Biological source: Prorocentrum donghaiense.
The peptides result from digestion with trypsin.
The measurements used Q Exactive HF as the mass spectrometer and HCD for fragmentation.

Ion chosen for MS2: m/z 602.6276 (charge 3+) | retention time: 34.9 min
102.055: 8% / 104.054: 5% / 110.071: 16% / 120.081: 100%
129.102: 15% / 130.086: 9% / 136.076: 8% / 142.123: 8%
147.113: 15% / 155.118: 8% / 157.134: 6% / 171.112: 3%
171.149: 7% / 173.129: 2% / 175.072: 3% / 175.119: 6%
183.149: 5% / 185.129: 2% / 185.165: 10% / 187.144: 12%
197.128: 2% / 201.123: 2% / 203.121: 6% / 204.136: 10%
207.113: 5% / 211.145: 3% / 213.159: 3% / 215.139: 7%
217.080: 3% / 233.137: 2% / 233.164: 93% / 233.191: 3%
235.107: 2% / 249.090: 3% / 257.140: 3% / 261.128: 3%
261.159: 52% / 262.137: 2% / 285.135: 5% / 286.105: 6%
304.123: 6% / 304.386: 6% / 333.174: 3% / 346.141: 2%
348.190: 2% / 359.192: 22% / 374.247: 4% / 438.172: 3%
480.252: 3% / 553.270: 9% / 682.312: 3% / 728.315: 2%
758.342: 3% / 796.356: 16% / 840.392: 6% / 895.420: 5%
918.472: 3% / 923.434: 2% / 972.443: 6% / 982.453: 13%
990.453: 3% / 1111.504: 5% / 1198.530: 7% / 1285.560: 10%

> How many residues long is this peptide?
Number of residues: 16.

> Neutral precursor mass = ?
From (m/z − 1.00728) × 3 we get 1804.861 Da.

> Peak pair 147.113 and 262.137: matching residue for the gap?
Subtraction gives 115.024, which matches the residue mass of aspartate (D) (115.027).

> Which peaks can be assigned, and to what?
147.11: y1
262.14: y2
359.19: y3
553.27: y5
682.31: y6
796.36: y7
895.42: y8
982.45: y9
1111.50: y10
1198.53: y11
1285.56: y12
261.16: b2
374.25: b3
129.10: y1-H2O
130.09: y1-NH3
233.16: a2
175.07: internal SS
207.11: internal FS-CO
217.08: internal SE
235.11: internal FS
348.19: internal LFS
438.17: internal NEGH
102.06: imm(E)
110.07: imm(H)
120.08: imm(F)

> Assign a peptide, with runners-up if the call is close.
IFLFSSESVNEGHPDK
Match probability: 0.99

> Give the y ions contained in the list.
y1, y2, y3, y5, y6, y7, y8, y9, y10, y11 and y12.